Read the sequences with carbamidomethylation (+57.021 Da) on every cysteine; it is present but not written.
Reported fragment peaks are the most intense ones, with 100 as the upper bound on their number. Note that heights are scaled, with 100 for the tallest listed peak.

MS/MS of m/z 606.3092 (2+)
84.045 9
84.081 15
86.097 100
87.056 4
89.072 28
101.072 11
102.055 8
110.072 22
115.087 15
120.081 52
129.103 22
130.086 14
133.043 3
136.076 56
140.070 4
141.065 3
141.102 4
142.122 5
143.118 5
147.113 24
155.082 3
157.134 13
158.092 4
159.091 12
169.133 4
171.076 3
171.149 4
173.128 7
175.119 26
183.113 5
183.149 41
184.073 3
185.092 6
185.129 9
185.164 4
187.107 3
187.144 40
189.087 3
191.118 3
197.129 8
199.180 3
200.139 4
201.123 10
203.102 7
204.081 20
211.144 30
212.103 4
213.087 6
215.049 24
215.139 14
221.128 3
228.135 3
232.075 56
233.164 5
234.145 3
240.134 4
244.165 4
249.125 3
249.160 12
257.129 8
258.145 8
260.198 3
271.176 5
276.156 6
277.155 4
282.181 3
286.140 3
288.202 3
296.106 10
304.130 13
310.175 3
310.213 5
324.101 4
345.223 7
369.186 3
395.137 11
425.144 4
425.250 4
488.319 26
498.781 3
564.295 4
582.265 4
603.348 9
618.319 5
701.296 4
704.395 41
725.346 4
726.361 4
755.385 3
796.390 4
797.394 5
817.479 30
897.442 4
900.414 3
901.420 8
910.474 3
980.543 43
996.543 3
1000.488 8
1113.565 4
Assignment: ACYITDSILR
ID confidence: 99%
Formula: C52H86N14O17S
Backbone bonds with an ion: 7 of 9
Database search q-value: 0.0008
Stretches of unproven order: A1-C2, S7-I8
Fragment matches: immonium L/I 86.097 | immonium C(cam) 133.043 | immonium Y 136.076 | y1-NH3 158.092 | y1 175.119 | a2 204.081 | b2 232.075 | y2-NH3 271.176 | y2 288.202 | b3 395.137 | y4 488.319 | y5 603.348 | y6 704.395 | y7 817.479 | y8 980.543

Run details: The study covers Caenorhabditis elegans and Homo sapiens. Protease: trypsin. Precursors were fragmented using HCD; instrument: Q Exactive HF.